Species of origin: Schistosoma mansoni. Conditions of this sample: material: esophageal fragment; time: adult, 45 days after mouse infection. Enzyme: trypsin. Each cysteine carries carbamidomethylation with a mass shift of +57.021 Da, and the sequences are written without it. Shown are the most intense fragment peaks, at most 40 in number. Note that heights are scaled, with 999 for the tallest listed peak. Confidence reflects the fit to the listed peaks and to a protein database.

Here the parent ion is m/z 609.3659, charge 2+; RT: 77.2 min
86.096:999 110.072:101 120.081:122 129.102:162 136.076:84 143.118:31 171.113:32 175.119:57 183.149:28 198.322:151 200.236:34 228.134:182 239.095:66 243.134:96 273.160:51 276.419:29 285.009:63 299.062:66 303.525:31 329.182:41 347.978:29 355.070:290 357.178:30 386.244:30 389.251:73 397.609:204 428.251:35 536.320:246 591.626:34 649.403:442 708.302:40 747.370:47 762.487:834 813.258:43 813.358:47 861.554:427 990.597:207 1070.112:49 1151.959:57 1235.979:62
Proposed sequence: GGLEVLLFTIR
Estimated confidence: firm
Molecular formula: C57H96N14O15 | Calculated monoisotopic mass: 1216.7180 Da | Precursor mass error: -0.6 ppm | Cleavages seen: 7 of 10 | Source protein: Spectrin beta chain (A0A3Q0KNV9) | Residues: 359-369 | Species: Schistosoma mansoni | Observed mass: 1216.717 Da | Order not shown by the fragments: G1-L3, T9-I10
Fragment matches: 86.096: immonium L/I | 120.081: immonium F | 143.118: int. GL-CO | 171.113: int. GL | 175.119: y(1) | 228.134: b(3) | 243.134: int. LE | 329.182: a(4) | 357.178: b(4) | 389.251: y(3) | 536.320: y(4) | 649.403: y(5) | 762.487: y(6) | 861.554: y(7) | 990.597: y(8)